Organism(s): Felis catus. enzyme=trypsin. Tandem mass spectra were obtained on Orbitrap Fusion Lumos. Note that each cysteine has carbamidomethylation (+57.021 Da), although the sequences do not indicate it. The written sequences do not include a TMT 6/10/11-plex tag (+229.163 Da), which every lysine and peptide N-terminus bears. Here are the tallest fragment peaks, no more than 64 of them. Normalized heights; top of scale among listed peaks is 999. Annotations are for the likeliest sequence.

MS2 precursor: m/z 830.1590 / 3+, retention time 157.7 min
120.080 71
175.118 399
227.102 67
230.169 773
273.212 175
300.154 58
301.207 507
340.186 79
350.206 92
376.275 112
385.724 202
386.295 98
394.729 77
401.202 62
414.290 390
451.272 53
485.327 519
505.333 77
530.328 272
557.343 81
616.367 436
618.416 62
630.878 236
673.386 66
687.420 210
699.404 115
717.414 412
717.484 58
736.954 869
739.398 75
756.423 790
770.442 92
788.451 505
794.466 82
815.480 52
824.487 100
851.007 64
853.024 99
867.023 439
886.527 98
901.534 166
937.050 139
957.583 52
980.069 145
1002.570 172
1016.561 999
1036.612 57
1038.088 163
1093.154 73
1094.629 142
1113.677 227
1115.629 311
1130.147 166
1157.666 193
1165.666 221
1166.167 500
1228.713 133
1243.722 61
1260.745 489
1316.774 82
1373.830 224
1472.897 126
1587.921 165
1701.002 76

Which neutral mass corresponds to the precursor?
2487.455 Da, which is the difference m/z − 1.00728 multiplied by 3.

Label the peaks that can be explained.
175.118 -> y1 +R | 530.328 -> y4 +LLE | 756.423 -> y6 +PE | 1113.677 -> y7 +K | 557.343 -> y7++ | 1260.745 -> y8 +F | 630.878 -> y8++ | 1373.830 -> y9 +I | 687.420 -> y9++ | 1472.897 -> y10 +V | 736.954 -> y10++ | 1587.921 -> y11 +D | 794.466 -> y11++ | 1701.002 -> y12 +L | 851.007 -> y12++ | 886.527 -> y13++ +A | 937.050 -> y14++ +T | 1002.570 -> y15++ +M | 1038.088 -> y16++ +A | 1094.629 -> y17++ +L | 301.207 -> b1 +A | 414.290 -> b2 +L | 485.327 -> b3 +A | 616.367 -> b4 +M | 717.414 -> b5 +T | 788.451 -> b6 +A | 901.534 -> b7 +L | 1016.561 -> b8 +D | 1115.629 -> b9 +V | 1228.713 -> b10 +I | 867.023 -> b12++ +FK | 980.069 -> b14++ +PE | 1036.612 -> b15++ +L | 1093.154 -> b16++ +L | 1157.666 -> b17++ +E | 739.398 -> y6-NH3 | 1243.722 -> y8-NH3 | 699.404 -> b5-H2O | 770.442 -> b6-H2O | 273.212 -> a1 | 386.295 -> a2 | 824.487 -> p-NH3+++ | 227.102 -> internal PE | 300.154 -> internal ALD | 340.186 -> internal PEL | 401.202 -> internal TALD | 505.333 -> internal FK | 618.416 -> internal IFK | 717.484 -> internal VIFK | 120.080 -> imm F | 230.169 -> whole tag

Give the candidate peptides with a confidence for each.
ALAMTALDVIFKPELLER - 99%

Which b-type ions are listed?
b1, b2, b3, b4, b5, b6, b7, b8, b9, b10, b12, b14, b15, b16 and b17.

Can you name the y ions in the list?
y1, y4, y6, y7, y8, y9, y10, y11, y12, y13, y14, y15, y16 and y17.

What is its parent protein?
Xaa-Arg dipeptidase (PM20D2, A0ABI7XM68), residues 397 to 414.

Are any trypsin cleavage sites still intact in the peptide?
Missed sites: 0.